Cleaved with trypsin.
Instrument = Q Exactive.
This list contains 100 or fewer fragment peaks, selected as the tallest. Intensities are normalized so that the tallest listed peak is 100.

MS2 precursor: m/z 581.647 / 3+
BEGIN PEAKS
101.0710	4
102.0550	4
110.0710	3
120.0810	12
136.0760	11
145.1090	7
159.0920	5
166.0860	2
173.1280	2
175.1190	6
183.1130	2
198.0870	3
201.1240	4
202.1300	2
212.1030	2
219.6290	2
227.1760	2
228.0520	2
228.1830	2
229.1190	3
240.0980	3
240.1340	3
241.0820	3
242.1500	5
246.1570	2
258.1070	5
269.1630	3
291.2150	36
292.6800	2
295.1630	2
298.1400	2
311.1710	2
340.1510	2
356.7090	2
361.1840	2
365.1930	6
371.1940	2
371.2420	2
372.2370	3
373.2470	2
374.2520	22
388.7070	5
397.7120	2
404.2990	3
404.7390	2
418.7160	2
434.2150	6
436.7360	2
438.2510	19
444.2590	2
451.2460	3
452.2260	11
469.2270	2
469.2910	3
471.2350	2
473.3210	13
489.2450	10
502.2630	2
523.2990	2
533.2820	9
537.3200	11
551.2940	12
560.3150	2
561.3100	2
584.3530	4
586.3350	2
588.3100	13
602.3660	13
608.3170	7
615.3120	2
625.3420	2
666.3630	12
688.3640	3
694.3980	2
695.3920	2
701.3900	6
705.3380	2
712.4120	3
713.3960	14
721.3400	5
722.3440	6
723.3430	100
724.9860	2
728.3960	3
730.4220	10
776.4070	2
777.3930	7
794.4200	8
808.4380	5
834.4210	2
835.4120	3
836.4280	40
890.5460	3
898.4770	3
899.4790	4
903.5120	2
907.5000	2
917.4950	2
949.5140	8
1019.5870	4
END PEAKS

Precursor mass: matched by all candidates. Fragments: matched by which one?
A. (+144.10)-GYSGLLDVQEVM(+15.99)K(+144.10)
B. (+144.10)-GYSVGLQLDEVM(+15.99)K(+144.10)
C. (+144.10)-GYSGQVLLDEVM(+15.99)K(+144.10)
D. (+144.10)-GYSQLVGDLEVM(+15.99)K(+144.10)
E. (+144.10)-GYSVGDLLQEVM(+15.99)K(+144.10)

(+144.10)-GYSVGDLLQEVM(+15.99)K(+144.10), choice E. Looking at matched b and y ions, we get 13 for A, 11 for B, 9 for C, 9 for D and 17 for E.

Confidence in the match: 99%
Annotation: 291.2150 y1; 438.2510 y2; 219.6290 y2²⁺; 537.3200 y3; 269.1630 y3²⁺; 666.3630 y4; 794.4200 y5; 397.7120 y5²⁺; 907.5000 y6; 202.1300 b1; 365.1930 b2; 452.2260 b3; 551.2940 b4; 608.3170 b5; 723.3430 b6; 836.4280 b7; 949.5140 b8; 374.2520 y2-CH4SO; 473.3210 y3-CH4SO; 602.3660 y4-CH4SO; 730.4220 y5-CH4SO; 776.4070 y5-H2O; 777.3930 y5-NH3; 388.7070 y5-H2O²⁺; 588.3100 y9-NH3²⁺; 434.2150 b3-H2O; 533.2820 b4-H2O; 705.3380 b6-H2O; 523.2990 a4; 808.4380 a7; 560.3150 prec-CH4SO³⁺; 201.1240 int DL-CO; 227.1760 int LL; 229.1190 int DL; 240.0980 int QE-H2O; 242.1500 int LQ; 258.1070 int QE; 371.1940 int LQE; 101.0710 imm. Q; 102.0550 imm. E; 136.0760 imm. Y; 145.1090 intact tag